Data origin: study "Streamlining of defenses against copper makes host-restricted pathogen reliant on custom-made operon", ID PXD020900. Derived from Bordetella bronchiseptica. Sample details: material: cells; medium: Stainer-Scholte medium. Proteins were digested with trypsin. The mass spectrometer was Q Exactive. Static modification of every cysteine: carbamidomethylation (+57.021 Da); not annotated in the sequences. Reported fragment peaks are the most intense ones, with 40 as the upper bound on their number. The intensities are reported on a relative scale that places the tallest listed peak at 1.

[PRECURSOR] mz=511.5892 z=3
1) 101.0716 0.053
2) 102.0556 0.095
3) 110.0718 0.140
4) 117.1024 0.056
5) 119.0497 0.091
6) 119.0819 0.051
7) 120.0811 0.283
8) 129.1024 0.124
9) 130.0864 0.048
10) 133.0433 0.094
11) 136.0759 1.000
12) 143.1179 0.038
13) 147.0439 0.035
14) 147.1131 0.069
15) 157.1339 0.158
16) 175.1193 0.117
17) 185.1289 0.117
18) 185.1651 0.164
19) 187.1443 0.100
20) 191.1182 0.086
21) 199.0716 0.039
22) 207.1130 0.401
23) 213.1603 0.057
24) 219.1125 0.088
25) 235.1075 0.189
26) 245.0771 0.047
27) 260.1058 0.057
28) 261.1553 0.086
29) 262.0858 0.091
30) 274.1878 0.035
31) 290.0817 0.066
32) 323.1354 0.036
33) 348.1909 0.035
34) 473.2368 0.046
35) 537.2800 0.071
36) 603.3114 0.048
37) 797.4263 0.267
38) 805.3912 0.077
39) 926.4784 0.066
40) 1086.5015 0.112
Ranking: {"YALVCEPARPN(+0.98)GGK": "very likely"}
Modified residues: deamidation on N11
Elemental formula: C66H105N19O21S
Calculated mass: 1531.7453 Da
Bond coverage: 8 of 13
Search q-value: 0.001
Source protein: Peptidase dimerization domain protein (L490_4424, A0ABR4RMS4)
Protein's organism: Bordetella bronchiseptica
Precursor neutral mass: 1531.746 Da
Order taken from the database: Y1-A2, P7-R9, P10-N11
Labelled peaks: 102.0556 is immonium E, 129.1024 is y1-H2O, 130.0864 is y1-NH3, 133.0433 is immonium C(cam), 136.0759 is immonium Y, 147.1131 is y1, 157.1339 is internal-AL-CO, 185.1289 is internal-AL, 185.1651 is internal-LV-CO, 207.1130 is a2, 213.1603 is internal-LV, 235.1075 is b2, 260.1058 is internal-VC, 261.1553 is y3, 262.0858 is internal-CE-CO, 290.0817 is internal-CE, 348.1909 is b3, 473.2368 is y5, 537.2800 is internal-PARPN(+0.98), 797.4263 is y8, 926.4784 is y9, 1086.5015 is y10